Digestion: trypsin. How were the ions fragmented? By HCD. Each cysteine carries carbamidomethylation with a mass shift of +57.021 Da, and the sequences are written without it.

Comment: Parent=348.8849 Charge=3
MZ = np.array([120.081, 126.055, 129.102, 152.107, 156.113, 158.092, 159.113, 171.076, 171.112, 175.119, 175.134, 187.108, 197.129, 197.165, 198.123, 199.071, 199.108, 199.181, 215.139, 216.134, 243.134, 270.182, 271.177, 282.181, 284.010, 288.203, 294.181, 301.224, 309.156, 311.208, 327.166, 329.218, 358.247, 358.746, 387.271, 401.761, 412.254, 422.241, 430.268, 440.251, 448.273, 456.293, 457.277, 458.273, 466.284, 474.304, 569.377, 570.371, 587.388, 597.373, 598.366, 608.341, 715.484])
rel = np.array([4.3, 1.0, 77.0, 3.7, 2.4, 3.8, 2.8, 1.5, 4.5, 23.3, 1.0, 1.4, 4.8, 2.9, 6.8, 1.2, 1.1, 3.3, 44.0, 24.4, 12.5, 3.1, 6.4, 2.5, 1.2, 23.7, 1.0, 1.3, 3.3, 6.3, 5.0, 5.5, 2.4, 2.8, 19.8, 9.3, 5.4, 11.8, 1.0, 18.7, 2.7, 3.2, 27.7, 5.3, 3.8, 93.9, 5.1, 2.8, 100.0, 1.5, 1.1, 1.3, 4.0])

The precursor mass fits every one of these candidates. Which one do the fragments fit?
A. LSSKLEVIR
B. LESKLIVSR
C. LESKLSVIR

Select C (LESKLSVIR). Matched b and y fragment ions: 4 for A, 8 for B and 10 for C.

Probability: 99%
Annotated peaks: {"y1+": 175.12, "y2+": 288.20, "y3+": 387.27, "y4+": 474.30, "y5+": 587.39, "y6+": 715.48, "y6++": 358.25, "y7++": 401.76, "y8++": 466.28, "b2+": 243.13, "y1-NH3+": 158.09, "y2-NH3+": 271.18, "y4-H2O+": 456.29, "y4-NH3+": 457.28, "y5-H2O+": 569.38, "b4-H2O+": 440.25, "a2+": 215.14, "int SV-CO": 159.11, "int SV": 187.11, "int SK-H2O": 198.12, "int SK": 216.13, "int SKL-H2O": 311.21, "int SKL": 329.22}